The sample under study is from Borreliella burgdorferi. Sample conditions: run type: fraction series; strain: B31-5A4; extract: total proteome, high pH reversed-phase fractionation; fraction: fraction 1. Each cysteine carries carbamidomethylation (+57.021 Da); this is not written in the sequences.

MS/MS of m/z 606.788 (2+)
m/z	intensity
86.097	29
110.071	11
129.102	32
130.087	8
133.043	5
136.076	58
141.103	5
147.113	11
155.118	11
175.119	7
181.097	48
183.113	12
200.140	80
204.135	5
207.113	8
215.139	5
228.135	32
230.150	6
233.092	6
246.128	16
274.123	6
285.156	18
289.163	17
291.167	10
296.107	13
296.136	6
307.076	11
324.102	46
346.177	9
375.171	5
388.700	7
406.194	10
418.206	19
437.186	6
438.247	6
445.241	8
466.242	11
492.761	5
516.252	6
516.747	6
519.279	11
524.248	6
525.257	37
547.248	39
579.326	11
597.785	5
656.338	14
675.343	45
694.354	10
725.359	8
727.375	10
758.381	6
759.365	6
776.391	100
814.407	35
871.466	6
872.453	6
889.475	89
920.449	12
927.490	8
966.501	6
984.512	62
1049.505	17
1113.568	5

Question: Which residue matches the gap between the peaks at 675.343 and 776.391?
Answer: The spacing comes out at 101.048. That corresponds to threonine (T), residue mass 101.048.

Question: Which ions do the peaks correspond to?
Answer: 86.097 (imm L/I), 133.043 (imm C(cam)), 136.076 (imm Y), 175.119 (y1), 215.139 (internal-LT), 230.150 (internal-TK), 246.128 (internal-CL-CO), 274.123 (internal-CL), 289.163 (y3), 296.107 (a2), 324.102 (b2), 375.171 (internal-CLT), 388.700 (y7++), 418.206 (y4), 437.186 (b3), 445.241 (y8++), 516.252 (y9-H2O++), 516.747 (y9-NH3++), 525.257 (y9++), 547.248 (y5), 597.785 (prec-H2O++), 675.343 (y6), 758.381 (y7-H2O), 759.365 (y7-NH3), 776.391 (y7), 871.466 (y8-H2O), 872.453 (y8-NH3), 889.475 (y8), 1049.505 (y9)

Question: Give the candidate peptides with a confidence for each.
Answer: YCLTKEEGGR [99%]

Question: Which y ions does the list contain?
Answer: y1, y3, y4, y5, y6, y7, y8 and y9.